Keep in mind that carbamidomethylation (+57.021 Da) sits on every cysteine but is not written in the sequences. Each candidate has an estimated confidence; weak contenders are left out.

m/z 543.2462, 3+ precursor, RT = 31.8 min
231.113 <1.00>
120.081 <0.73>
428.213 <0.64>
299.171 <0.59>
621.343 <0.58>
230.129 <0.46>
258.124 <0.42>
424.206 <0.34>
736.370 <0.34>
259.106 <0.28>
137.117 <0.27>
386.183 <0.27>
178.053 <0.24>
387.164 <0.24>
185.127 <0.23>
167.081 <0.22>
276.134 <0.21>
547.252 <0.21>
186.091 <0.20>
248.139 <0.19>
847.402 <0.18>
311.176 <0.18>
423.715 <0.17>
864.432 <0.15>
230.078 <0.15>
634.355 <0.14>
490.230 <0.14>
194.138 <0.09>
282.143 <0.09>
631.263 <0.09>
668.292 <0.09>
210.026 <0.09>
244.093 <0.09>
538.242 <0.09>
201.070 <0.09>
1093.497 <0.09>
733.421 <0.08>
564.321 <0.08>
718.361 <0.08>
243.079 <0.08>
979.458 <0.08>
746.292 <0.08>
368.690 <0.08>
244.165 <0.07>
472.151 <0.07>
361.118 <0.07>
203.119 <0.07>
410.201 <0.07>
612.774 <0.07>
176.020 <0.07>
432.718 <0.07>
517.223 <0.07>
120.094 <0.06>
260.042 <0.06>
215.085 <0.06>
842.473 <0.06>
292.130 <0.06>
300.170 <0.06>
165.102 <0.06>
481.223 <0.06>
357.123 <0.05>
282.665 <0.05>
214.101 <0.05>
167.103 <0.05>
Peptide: QFQMNDQDGK[+8.0142]ENR[+10.0083]
Match confidence: 99%
Mods: a heavy SILAC label on K10 and a heavy SILAC label on R13; Calculated mass: 1626.7175 Da; Source protein: Protein PRRC2B (PRRC2B, Q5JSZ5); Neutral mass: 1626.717 Da
Annotation: 120.08 imm F, 428.21 y3, 299.17 y2, 621.34 y5, 258.12 b2-H2O, 424.21 y7-NH3²⁺, 736.37 y6, 259.11 b2-NH3, 386.18 b3-H2O, 387.16 b3-NH3, 185.13 y1, 276.13 b2, 547.25 y9²⁺, 248.14 a2, 847.40 y7-NH3, 311.18 y5²⁺, 423.72 y7-H2O²⁺, 864.43 y7, 230.08 internal-ND, 490.23 y8²⁺, 194.14 internal-GK[+8.0142], 282.14 y2-NH3, 631.26 b5-H2O, 668.29 y11-NH3²⁺, 244.09 internal-DQ, 538.24 y9-H2O²⁺, 1093.50 y9, 564.32 y4, 718.36 y6-H2O, 979.46 y8, 746.29 b6-H2O, 368.69 y6²⁺, 361.12 internal-MND, 410.20 y3-H2O, 612.77 y10²⁺, 432.72 y7²⁺, 517.22 b4-H2O, 481.22 y8-H2O²⁺, 282.67 y4²⁺

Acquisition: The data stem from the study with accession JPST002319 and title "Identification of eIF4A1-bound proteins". Source organism: Homo sapiens. Recorded for this sample: strain: HEK293; material: cells; extract: streptavidin pulldown; silac mix: light naive cells vs heavy SBP-tagged eIF4A1-expressing cells. Protein cleavage by trypsin. The mass spectrometer was Q Exactive.